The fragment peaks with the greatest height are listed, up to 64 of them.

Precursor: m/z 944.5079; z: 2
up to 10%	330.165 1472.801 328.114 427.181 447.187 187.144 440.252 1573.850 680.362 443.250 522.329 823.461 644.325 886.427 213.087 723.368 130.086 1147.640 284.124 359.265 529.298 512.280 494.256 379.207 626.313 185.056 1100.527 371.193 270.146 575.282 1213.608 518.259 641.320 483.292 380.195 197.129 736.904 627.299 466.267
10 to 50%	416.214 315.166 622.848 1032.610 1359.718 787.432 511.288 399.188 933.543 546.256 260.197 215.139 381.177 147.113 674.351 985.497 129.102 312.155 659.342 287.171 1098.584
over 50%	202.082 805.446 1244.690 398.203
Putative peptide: SNITIDPDVKPGEYVIK
Reliability: almost certain
PTMs: none
Monoisotopic mass: 1886.9989 Da
Bond coverage: 13 of 16
Observed mass: 1887.001 Da
Peak labels: b2 202.08, y7 805.45, y11 1244.69, b4-H2O 398.20, b4 416.21, b3 315.17, y11++ 622.85, y9 1032.61, y12 1359.72, y14++ 787.43, b5-H2O 511.29, b4-NH3 399.19, y8 933.54, internal PGEYV 546.26, y2 260.20, internal IT 215.14, y1 147.11, y1-H2O 129.10, internal PDV 312.16, internal PGEYVI 659.34, a3 287.17, internal TID 330.17, y13 1472.80, internal DPD 328.11, internal DPDV 427.18, internal PGEY 447.19, internal IT-CO 187.14, internal PDVK 440.25, y14 1573.85, y12++ 680.36, internal ITID 443.25, y4 522.33, b6 644.33, internal DP 213.09, b7-H2O 723.37, y1-NH3 130.09, y10 1147.64, internal PGE 284.12, y3 359.27, b5 529.30, b6-H2O 626.31, b2-NH3 185.06, internal IT-H2O 197.13, y13++ 736.90, b6-NH3 627.30

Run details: Recorded for this sample: run type: standard. The fragments were produced by HCD. The sample consists of synthetic peptides.